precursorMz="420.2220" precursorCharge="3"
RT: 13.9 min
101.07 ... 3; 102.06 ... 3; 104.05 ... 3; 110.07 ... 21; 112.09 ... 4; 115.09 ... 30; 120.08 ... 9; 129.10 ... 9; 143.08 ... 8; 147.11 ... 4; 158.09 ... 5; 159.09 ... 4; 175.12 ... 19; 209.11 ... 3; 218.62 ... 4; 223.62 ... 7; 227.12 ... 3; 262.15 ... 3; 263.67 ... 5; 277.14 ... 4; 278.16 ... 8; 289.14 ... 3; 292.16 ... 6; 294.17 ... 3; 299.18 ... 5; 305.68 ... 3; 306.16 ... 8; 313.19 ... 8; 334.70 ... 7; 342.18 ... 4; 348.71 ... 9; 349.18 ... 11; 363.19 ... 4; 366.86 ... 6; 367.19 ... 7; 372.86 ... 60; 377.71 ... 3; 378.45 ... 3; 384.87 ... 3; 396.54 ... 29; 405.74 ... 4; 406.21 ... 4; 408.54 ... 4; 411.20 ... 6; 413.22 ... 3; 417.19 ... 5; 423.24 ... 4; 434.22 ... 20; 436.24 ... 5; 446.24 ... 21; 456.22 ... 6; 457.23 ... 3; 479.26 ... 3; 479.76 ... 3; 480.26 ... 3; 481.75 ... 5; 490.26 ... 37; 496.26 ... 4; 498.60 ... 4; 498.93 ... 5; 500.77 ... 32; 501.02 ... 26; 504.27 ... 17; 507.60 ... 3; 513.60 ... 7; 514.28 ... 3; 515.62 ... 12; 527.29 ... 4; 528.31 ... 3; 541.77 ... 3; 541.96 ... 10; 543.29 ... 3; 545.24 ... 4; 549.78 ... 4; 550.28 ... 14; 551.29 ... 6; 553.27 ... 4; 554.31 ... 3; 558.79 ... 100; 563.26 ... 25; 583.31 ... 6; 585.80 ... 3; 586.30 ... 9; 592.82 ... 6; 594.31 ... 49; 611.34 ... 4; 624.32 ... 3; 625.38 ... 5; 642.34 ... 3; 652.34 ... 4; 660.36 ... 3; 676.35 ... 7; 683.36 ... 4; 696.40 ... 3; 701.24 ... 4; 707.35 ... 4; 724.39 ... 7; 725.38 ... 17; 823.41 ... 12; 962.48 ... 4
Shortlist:
#1 AAHRFLEQMR: 99%
PTMs: none; Calculated mass: 1257.6401 Da; Precursor error: +3.3 ppm; Intensity explained: 56%; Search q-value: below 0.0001; Protein: L-serine dehydratase (Amuc_1268, B2URK8); Protein positions: 27-36; Measured neutral mass: 1257.644 Da; Order not fixed by the main ion series: none
Peaks accounted for:
175.12 y1
306.16 y2
434.22 y3
563.26 y4
676.35 y5
823.41 y6
490.26 y7²⁺
558.79 y8²⁺
372.86 y8³⁺
594.31 y9²⁺
396.54 y9³⁺
143.08 b2
436.24 b4
218.62 b4²⁺
583.31 b5
292.16 b5²⁺
696.40 b6
158.09 y1-NH3
289.14 y2-NH3
417.19 y3-NH3
545.24 y4-H2O
962.48 y7-NH3
481.75 y7-NH3²⁺
549.78 y8-H2O²⁺
550.28 y8-NH3²⁺
585.80 y9-NH3²⁺
115.09 a2
209.11 AH internal
101.07 imm. Q
102.06 imm. E
104.05 imm. M
110.07 imm. H
112.09 imm. R-NH3
120.08 imm. F

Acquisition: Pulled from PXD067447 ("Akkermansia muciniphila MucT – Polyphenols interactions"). The sample is from Akkermansia muciniphila ATCC BAA-835. Experimental condition: strain: MucT (ATCC BAA-835); material: cells; medium: basal medium; treatment: vehicle control; time: 12 h. The digest was prepared with trypsin. These are HCD spectra acquired on Orbitrap Exploris 480.